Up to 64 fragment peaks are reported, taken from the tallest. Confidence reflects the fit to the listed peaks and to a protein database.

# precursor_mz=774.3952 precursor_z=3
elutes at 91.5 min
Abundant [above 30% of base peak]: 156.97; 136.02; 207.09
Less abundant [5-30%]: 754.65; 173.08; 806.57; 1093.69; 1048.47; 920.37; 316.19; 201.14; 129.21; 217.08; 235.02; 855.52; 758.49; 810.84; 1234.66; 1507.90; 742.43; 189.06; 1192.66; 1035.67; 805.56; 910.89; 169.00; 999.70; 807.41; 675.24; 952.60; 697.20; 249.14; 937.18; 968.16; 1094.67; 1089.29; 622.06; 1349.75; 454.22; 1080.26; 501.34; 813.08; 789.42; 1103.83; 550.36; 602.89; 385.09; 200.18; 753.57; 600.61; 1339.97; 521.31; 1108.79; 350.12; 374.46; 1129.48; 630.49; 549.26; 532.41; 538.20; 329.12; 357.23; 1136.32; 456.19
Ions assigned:
374.46	y3 +KVK
521.31	y4 +F
806.57	y7 +GID
1093.69	y10 +STV
1192.66	y11 +V
1339.97	y12 +F
1507.90	y14 +PA
754.65	y14 2+
235.02	b2 +YA
350.12	b3 +D
456.19	b8 2+
1129.48	b10 +AF
758.49	b14 2+
129.21	y1-H2O
789.42	y7-NH3
217.08	b2-H2O
549.26	b5-NH3
207.09	a2
136.02	imm. Y
807.41	y7 isotope
1094.67	y10 isotope
Sequence: YADDTFTPAFVSTVGIDFKVK
Match probability: 99%
Modifications: none; Bonds covered: 10 of 20; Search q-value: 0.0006; Source protein: Ras-related protein Rab-3B (Rab3b, Q9CZT8); Protein positions: 42-62; Observed mass: 2320.164 Da

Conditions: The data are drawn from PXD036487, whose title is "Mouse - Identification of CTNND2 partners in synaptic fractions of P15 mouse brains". The sample originates from Mus musculus. Sample details: strain: Swiss; material: brain synaptic membrane fraction; time: postnatal day 15. enzyme=trypsin. How were the spectra acquired? On Orbitrap Fusion, using HCD. Fragment m/z values are accurate only to about 0.5.